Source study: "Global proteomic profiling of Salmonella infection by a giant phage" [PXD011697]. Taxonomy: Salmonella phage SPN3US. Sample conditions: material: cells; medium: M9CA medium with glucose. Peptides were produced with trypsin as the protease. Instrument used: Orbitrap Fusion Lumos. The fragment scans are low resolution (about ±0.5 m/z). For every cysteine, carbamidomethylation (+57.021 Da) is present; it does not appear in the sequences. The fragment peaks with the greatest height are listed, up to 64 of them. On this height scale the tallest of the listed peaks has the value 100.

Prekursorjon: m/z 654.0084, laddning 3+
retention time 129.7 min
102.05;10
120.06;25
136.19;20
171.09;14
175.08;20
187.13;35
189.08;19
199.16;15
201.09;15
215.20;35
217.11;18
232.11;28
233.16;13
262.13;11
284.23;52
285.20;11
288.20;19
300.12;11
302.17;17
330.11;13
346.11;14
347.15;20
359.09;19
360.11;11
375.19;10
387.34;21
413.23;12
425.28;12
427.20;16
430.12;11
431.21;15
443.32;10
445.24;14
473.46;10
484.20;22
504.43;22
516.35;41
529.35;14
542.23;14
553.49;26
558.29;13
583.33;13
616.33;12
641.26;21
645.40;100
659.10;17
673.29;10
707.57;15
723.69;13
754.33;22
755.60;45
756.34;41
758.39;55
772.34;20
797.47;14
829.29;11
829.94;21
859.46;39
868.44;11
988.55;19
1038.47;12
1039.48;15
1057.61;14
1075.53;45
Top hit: VDDDLTLLSETLEEVLR
Reliability: 0.99
Mods: none
Elemental formula: C84H142N20O33
Calculated mass: 1959.0048 Da
Matched intensity: 43%
Bonds covered: 13 of 16
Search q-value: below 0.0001
Fragment ions:
175.08	y1
288.20	y2
387.34	y3
516.35	y4
645.40	y5
859.46	y7
988.55	y8
1075.53	y9
215.20	b2
330.11	b3
445.24	b4
558.29	b5
772.34	b7
443.32	b8^2
641.26	b6-H2O
754.33	b7-H2O
542.23	b10-H2O^2
187.13	a2
302.17	a3
758.39	y6 or y13^2